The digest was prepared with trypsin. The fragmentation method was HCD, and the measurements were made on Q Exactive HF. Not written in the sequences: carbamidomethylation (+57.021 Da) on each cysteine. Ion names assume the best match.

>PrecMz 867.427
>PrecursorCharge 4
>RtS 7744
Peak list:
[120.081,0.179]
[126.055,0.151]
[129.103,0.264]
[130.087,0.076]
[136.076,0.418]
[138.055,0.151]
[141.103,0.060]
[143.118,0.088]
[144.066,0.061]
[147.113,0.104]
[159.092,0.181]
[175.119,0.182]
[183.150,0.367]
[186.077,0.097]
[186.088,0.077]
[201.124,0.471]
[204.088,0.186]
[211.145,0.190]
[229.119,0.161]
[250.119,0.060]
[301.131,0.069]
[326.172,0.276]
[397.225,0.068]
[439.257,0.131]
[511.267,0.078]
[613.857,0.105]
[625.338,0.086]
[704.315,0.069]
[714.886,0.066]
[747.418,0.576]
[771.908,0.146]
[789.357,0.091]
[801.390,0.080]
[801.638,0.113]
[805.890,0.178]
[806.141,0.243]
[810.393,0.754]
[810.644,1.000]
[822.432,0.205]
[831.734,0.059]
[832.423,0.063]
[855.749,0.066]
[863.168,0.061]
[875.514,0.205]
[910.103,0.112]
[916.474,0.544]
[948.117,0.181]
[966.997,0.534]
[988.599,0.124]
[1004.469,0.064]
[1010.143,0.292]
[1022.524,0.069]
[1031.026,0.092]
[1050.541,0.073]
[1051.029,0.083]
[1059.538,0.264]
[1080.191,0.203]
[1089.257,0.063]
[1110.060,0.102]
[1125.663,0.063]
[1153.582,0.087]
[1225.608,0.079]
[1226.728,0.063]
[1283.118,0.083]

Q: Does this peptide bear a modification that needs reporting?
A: Negative.

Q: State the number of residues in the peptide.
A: Length: 31 residues.

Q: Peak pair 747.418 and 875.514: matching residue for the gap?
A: The residue mass of lysine (K) is 128.095, which matches the gap of 128.096.

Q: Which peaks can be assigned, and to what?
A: 136.076 Imm-Y | 159.092 Imm-W | 175.119 y(1) | 183.150 internal LP-CO | 186.088 internal GQ | 201.124 a(2) | 211.145 internal LP | 229.119 b(2) | 301.131 internal WN | 326.172 b(3) | 397.225 internal PIW | 439.257 b(4) | 511.267 internal PIWN | 613.857 y(10)^2+ | 625.338 b(5) | 714.886 y(12)^2+ | 747.418 y(6) | 771.908 y(13)^2+ | 789.357 internal PIWNYD | 810.393 y(29)^4+ | 810.644 y(29)^4+ 13C | 822.432 y(14)^2+ | 855.749 y(24)^3+ | 863.168 precursor-NH3^4+ | 875.514 y(7) | 910.103 y(25)^3+ | 916.474 y(16)^2+ | 948.117 y(26)^3+ | 966.997 y(17)^2+ | 988.599 y(8) | 1010.143 y(27)^3+ | 1031.026 y(18)^2+ | 1050.541 y(19)-H2O^2+ | 1051.029 y(19)-NH3^2+ | 1059.538 y(19)^2+ | 1080.191 y(29)^3+ | 1110.060 y(20)^2+ | 1125.663 y(9) | 1153.582 y(21)^2+ | 1225.608 y(23)^2+ | 1283.118 y(24)^2+

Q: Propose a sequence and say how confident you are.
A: {"DLPIWNYDGSSTGQTTSTNSDTHLKPQAIYR": "99%"}